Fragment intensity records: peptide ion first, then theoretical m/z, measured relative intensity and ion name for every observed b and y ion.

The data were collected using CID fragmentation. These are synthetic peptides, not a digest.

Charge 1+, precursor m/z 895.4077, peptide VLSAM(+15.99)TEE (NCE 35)
1. 371.229 / 1 "b4"
2. 378.151 / 7 "y3"
3. 518.264 / 67 "b5"
4. 525.186 / 28 "y4"
5. 596.223 / 20 "y5"
6. 619.312 / 23 "b6"
7. 683.255 / 55 "y6"
8. 748.355 / 100 "b7"
9. 796.339 / 2 "y7"

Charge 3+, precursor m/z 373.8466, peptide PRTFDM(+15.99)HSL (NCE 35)
1. 132.102 / 10 "y1"
2. 219.134 / 32 "y2"
3. 252.118 / 10 "y4++"
4. 254.161 / 13 "b2"
5. 309.631 / 100 "y5++"
6. 355.209 / 16 "b3"
7. 356.193 / 16 "y3"
8. 433.689 / 10 "y7++"
9. 451.203 / 68 "b7++"
10. 494.719 / 74 "b8++"
11. 502.277 / 10 "b4"
12. 503.228 / 32 "y4"
13. 511.740 / 23 "y8++"
14. 617.304 / 10 "b5"
15. 618.255 / 23 "y5"
16. 764.340 / 6 "b6"

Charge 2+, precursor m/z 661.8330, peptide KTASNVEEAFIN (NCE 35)
1. 246.145 / 18 "y2"
2. 388.219 / 2 "b4"
3. 393.213 / 10 "y3"
4. 430.211 / 2 "b8++"
5. 464.250 / 5 "y4"
6. 465.730 / 9 "b9++"
7. 502.262 / 2 "b5"
8. 539.264 / 60 "b10++"
9. 593.293 / 6 "y5"
10. 595.806 / 100 "b11++"
11. 601.330 / 24 "b6"
12. 722.336 / 10 "y6"
13. 730.373 / 10 "b7"
14. 821.404 / 2 "y7"
15. 859.416 / 13 "b8"
16. 930.453 / 33 "b9"
17. 935.447 / 2 "y8"
18. 1022.479 / 3 "y9"
19. 1077.521 / 76 "b10"
20. 1190.605 / 24 "b11"